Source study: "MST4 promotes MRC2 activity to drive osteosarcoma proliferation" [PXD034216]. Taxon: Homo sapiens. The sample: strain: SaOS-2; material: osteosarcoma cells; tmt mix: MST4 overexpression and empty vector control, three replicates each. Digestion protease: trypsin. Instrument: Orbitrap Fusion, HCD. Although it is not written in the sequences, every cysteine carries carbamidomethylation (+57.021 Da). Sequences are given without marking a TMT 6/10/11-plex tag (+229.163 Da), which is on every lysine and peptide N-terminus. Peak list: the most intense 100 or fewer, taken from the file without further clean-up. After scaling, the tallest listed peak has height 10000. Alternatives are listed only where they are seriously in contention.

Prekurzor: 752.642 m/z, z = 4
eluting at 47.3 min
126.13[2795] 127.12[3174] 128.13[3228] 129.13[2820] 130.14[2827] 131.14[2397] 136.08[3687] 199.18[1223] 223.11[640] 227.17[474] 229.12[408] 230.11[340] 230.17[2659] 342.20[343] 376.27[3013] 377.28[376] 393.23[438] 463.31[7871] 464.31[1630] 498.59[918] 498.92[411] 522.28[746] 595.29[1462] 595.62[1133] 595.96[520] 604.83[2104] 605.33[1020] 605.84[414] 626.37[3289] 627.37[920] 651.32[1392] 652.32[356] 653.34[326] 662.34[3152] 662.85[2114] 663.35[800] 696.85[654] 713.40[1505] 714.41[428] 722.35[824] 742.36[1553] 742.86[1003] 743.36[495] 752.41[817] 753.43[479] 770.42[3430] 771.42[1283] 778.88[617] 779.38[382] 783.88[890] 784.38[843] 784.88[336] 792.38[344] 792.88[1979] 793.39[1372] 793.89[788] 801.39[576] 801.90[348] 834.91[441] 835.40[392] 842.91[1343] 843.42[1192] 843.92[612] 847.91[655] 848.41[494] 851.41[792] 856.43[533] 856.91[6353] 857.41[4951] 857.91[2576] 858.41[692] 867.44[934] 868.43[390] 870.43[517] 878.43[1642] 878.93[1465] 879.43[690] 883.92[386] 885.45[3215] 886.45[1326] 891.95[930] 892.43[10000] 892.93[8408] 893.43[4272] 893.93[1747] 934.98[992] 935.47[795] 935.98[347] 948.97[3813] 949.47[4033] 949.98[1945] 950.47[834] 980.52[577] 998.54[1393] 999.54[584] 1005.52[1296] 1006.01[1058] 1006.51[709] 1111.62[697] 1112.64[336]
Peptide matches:
* YEEAEKDCTQAILLDGSYSK | near certain
Mods: only the fixed ones; Share of listed intensity explained: 85%; Bonds covered: 18 of 19; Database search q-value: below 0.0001; Protein match: RNA polymerase II-associated protein 3 (RPAP3, Q9H6T3); Protein positions: 332-351; Stretches of unproven order: E5-K6
Peak identities: reporter at 126.13 | reporter at 127.12 | reporter at 128.13 | reporter at 129.13 | reporter at 130.14 | reporter at 131.14 | Y immonium at 136.08 | internal IL-CO at 199.18 | internal IL at 227.17 | internal LD at 229.12 | internal TQ at 230.11 | tag ion at 230.17 | internal LLD at 342.20 | y1 at 376.27 | y1 13C at 377.28 | b1 at 393.23 | y2 at 463.31 | y2 13C at 464.31 | b2 at 522.28 | b6++ at 604.83 | b6++ 13C at 605.33 | b6++ 13C2 at 605.84 | y3 at 626.37 | y3 13C at 627.37 | b3 at 651.32 | b3 13C at 652.32 | b7-H2O++ at 653.34 | b7++ at 662.34 | b7++ 13C at 662.85 | b7++ 13C2 at 663.35 | y4 at 713.40 | y4 13C at 714.41 | b4 at 722.35 | b8++ at 742.36 | b8++ 13C at 742.86 | b8++ 13C2 at 743.36 | y5 at 770.42 | y5 13C at 771.42 | b9-H2O++ at 783.88 | b9-H2O++ 13C at 784.38 | b9-H2O++ 13C2 at 784.88 | b9++ at 792.88 | b9++ 13C at 793.39 | b9++ 13C2 at 793.89 | b10-H2O++ at 847.91 | b10-H2O++ 13C at 848.41 | b10++ at 856.91 | b10++ 13C at 857.41 | b10++ 13C2 at 857.91 | b10++ 13C3 at 858.41 | y6-H2O at 867.44 | b11-NH3++ at 883.92 | y6 at 885.45 | y6 13C at 886.45 | b11++ at 892.43 | b11++ 13C at 892.93 | b11++ 13C2 at 893.43 | b11++ 13C3 at 893.93 | b12++ at 948.97 | b12++ 13C at 949.47 | b12++ 13C2 at 949.98 | b12++ 13C3 at 950.47 | y7-H2O at 980.52 | y7 at 998.54 | y7 13C at 999.54 | b13++ at 1005.52 | y8 at 1111.62